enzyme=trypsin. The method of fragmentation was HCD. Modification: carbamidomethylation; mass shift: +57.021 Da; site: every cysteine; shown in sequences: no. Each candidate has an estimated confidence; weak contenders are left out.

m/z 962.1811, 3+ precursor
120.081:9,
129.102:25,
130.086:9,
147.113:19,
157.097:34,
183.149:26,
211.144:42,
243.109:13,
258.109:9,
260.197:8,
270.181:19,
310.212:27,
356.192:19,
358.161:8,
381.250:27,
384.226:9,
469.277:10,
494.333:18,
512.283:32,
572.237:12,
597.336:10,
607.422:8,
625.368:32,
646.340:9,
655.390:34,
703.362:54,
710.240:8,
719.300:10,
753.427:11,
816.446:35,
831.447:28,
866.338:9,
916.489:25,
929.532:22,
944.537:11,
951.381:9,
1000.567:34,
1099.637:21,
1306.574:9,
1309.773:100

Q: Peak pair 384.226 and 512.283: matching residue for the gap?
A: Observed difference: 128.057. Matching residue: glutamine (Q). Residue mass: 128.059.

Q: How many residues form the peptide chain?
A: The peptide has 25 residues.

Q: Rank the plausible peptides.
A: (+43.01)-LLNQLQYCEEAGIPLVAIIGEQELK
Assignment confidence: high, 90%

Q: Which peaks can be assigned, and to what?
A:
129.102	a1
130.086	y1-NH3
147.113	y1
157.097	b1
183.149	IP-CO internal
211.144	IP internal
243.109	NQ internal
258.109	EQ internal
260.197	y2
270.181	b2
310.212	PLV internal
356.192	LNQ internal
381.250	GIPL internal
384.226	b3
469.277	LNQL internal
494.333	PLVAI internal
512.283	b4
607.422	PLVAII internal
625.368	b5
646.340	y5
655.390	y12++
703.362	y6
753.427	b6
816.446	y7
916.489	b7
929.532	y8
1000.567	y9
1099.637	y10
1309.773	y12